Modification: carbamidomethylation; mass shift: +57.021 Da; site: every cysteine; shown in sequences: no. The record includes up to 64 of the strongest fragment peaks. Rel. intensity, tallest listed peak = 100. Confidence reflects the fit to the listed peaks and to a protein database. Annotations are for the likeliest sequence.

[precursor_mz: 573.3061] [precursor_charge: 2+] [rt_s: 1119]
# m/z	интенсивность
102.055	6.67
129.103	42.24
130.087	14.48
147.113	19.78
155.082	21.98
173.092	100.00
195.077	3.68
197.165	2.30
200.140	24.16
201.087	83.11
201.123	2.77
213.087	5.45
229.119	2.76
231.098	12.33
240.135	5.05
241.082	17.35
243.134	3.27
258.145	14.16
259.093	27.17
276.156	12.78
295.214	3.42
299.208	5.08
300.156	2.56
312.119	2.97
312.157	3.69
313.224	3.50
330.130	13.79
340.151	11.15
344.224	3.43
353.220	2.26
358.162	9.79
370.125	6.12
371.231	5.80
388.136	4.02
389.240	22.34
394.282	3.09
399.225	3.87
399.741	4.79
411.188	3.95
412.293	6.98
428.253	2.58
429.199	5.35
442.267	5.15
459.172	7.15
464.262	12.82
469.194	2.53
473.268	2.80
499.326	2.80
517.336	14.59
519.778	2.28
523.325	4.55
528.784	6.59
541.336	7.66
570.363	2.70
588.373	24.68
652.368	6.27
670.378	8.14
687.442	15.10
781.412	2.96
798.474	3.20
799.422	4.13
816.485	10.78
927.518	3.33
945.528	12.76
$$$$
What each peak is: 173.092 = a2 | 201.087 = b2 | 129.103 = y1-H2O | 259.093 = int(EE) | 588.373 = y5 | 200.140 = int(AK) | 389.240 = y3 | 147.113 = y1 | 241.082 = int(EE-H2O) | 687.442 = y6 | 517.336 = y4 | 130.087 = y1-NH3 | 258.145 = y2-H2O | 330.130 = b3 | 464.262 = y8-H2O++ | 276.156 = y2 | 945.528 = y8 | 231.098 = int(EE-CO) | 340.151 = int(EEV-H2O) | 816.485 = y7 | 358.162 = int(EEV) | 459.172 = b4 | 412.293 = int(VAKL) | 102.055 = imm. E | 528.784 = y9-H2O++ | 370.125 = int(EEE-H2O) | 371.231 = y3-H2O | 429.199 = int(EEVA) | 442.267 = int(AKLE) | 299.208 = int(VAK) | 399.741 = y7-H2O++ | 388.136 = int(EEE) | 313.224 = int(AKL) | 344.224 = y6++ | 927.518 = y8-H2O | 243.134 = int(LE) | 798.474 = y7-H2O | 312.119 = b3-H2O | 499.326 = y4-H2O | 473.268 = y8++ | 201.123 = int(EV-CO) | 229.119 = int(EV) | 570.363 = y5-H2O | 428.253 = int(EVAK) | 300.156 = int(EVA)
Candidate: AEEEVAKLEK, 0.99
Modifications: none | Cleavages seen: 8 of 9 | Observed mass: 1144.598 Da | Residues whose order the peaks leave open: A1-E2

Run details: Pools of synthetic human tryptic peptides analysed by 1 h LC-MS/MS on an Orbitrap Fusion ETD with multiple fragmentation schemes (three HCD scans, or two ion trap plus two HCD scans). Conditions of this sample: run type: standard. Fragmentation = HCD. Material: synthetic peptides.